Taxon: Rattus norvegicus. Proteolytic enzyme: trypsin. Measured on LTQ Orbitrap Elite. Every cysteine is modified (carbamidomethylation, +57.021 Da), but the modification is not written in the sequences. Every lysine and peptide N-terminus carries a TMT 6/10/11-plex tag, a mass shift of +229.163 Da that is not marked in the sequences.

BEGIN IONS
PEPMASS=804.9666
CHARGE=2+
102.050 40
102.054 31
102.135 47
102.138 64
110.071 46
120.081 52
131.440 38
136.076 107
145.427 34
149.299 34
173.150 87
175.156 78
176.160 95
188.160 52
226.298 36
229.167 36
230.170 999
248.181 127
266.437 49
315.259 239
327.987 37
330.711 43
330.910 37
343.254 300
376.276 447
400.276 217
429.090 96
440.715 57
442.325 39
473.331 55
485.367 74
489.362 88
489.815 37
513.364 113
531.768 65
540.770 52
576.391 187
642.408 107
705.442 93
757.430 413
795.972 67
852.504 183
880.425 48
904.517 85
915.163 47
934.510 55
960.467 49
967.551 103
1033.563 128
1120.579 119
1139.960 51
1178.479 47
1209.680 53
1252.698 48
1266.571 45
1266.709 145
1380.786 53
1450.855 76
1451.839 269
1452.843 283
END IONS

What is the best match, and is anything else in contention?
LGLEDFESLK
Probability: 99%

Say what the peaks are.
102.054 is Imm-E; 120.081 is Imm-F; 230.170 is intact tag; 315.259 is a1; 343.254 is b1; 376.276 is y1; 400.276 is b2; 485.367 is a3; 489.362 is y2; 513.364 is b3; 576.391 is y3; 642.408 is b4; 705.442 is y4; 757.430 is b5; 795.972 is p-18^2; 852.504 is y5; 1120.579 is b8; 1209.680 is y8

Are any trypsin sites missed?
No.

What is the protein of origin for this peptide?
non-specific serine/threonine protein kinase (Stk38, A0A8I6GKQ3), residues 218 to 227.

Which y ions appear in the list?
y1, y2, y3, y4, y5 and y8.